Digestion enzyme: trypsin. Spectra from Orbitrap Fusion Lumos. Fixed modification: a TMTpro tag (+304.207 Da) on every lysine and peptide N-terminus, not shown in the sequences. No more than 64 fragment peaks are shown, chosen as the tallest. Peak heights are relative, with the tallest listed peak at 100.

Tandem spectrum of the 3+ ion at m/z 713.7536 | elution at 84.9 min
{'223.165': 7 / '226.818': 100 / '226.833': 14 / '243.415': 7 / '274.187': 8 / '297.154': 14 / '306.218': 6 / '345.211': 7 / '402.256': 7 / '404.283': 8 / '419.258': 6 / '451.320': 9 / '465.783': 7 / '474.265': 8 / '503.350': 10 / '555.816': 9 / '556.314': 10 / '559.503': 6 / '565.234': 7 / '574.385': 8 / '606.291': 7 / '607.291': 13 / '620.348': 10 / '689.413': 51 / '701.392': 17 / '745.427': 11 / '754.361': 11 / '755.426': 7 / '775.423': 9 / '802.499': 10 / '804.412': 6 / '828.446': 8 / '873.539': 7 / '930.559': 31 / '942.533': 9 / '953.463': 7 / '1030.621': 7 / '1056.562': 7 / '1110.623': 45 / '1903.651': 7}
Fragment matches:
274.19 y2+
297.15 internal PAQ
404.28 b1+
474.27 y4+
503.35 b2+
555.82 y10++
556.31 y10++ M+1
574.39 b3+
689.41 b4+
701.39 y6+
802.50 b5+
873.54 b6+
930.56 b7+
942.53 y8+
1110.62 y10+
Top hit: VVADIAGVPAQINIAEVR, very strong, 99%
PTMs: only the fixed ones
Calculated mass: 2138.2384 Da
Error: +0.3 ppm
Matched intensity: 45%
Cleavages seen: 12 of 17
Precursor neutral mass: 2138.239 Da
Residues whose order the peaks leave open: P9-A10, Q11-I12, N13-I14, A15-E16, V17-R18